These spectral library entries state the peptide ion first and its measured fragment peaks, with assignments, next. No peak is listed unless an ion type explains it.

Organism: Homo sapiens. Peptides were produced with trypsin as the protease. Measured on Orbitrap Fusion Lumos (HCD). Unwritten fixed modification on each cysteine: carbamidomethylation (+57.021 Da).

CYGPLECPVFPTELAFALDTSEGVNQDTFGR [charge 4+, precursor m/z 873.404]
[120.081,45] "F immonium"
[133.043,10] "a1"
[175.119,9] "y1"
[181.097,14] "internal-PT-18"
[199.107,10] "internal-PT"
[217.082,11] "internal-DT"
[219.113,13] "internal-AF"
[232.140,22] "y2"
[296.106,11] "a2"
[310.140,29] "internal-PTE-18"
[328.149,29] "internal-PTE"
[379.209,19] "y3"
[381.122,10] "b3"
[441.234,23] "internal-PTEL"
[480.256,41] "y4"
[500.215,10] "internal-PLEC"
[512.271,22] "internal-PTELA"
[591.259,17] "b5"
[595.283,36] "y5"
[659.340,22] "internal-PTELAF"
[720.302,36] "b6"
[723.343,21] "y6"
[820.359,13] "y7-17"
[837.385,100] "y7"
[880.333,59] "b7"
[936.455,18] "y8"
[993.475,87] "y9"
[1076.454,47] "b9"
[1122.517,29] "y10"
[1209.548,31] "y11"
[1223.522,49] "b10"
[1310.597,27] "y12"
[1425.623,30] "y13"
[1538.705,16] "y14"
[1609.749,13] "y15"
Confidence: 99%

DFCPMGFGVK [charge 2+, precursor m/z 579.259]
[120.081,14] "F immonium"
[129.102,4] "y1-18"
[130.087,3] "y1-17"
[133.043,43] "C(cam) immonium"
[147.113,6] "y1"
[235.108,57] "a2"
[262.119,4] "internal-GFG"
[263.103,15] "b2"
[286.122,3] "internal-PMG"
[303.203,7] "y3"
[368.197,6] "y7(2+)"
[423.134,11] "b3"
[433.189,3] "internal-PMGF"
[448.212,11] "y8(2+)"
[450.271,5] "y4"
[490.213,5] "internal-PMGFG"
[507.293,18] "y5"
[589.281,9] "internal-PMGFGV"
[735.387,100] "y7"
[878.392,3] "y8-17"
[895.418,24] "y8"
Confidence: 99%

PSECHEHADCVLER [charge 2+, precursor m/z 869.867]
[110.071,32] "H immonium"
[175.119,71] "y1"
[185.092,17] "b2"
[267.109,22] "internal-HE"
[296.123,15] "b3-18"
[417.245,18] "y3"
[474.165,16] "b4"
[583.229,22] "a5"
[611.222,20] "b5"
[676.346,69] "y5"
[713.300,18] "y11(2+)"
[740.264,21] "b6"
[791.370,22] "y6"
[862.410,54] "y7"
[999.468,100] "y8"
[1110.500,16] "y9-18"
[1128.507,51] "y9"
[1265.575,25] "y10"
Confidence: 99%

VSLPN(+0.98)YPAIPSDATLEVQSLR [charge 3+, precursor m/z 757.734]
[136.076,13] "Y immonium"
[157.097,10] "internal-PS-28"
[169.097,28] "b2-18"
[175.119,23] "y1"
[185.092,14] "internal-PS"
[213.087,21] "internal-PN(+0.98)"
[282.109,15] "internal-PSD-18"
[282.181,31] "b3-18"
[288.203,15] "y2"
[300.119,44] "internal-PSD"
[371.156,25] "internal-PSDA"
[375.235,27] "y3"
[376.150,26] "internal-PN(+0.98)Y"
[472.204,12] "internal-PSDAT"
[503.294,37] "y4"
[544.240,31] "internal-PN(+0.98)YPA"
[602.363,60] "y5"
[649.343,17] "y12-18(2+)"
[657.325,53] "b6-18"
[658.345,42] "y12(2+)"
[675.335,14] "b6"
[731.406,100] "y6"
[843.431,15] "b8"
[844.493,63] "y7"
[938.503,11] "b9-18"
[945.538,52] "y8"
[1016.574,26] "y9"
[1131.603,24] "y10"
[1218.634,29] "y11"
[1297.677,20] "y12-18"
[1315.687,69] "y12"
Confidence: 95%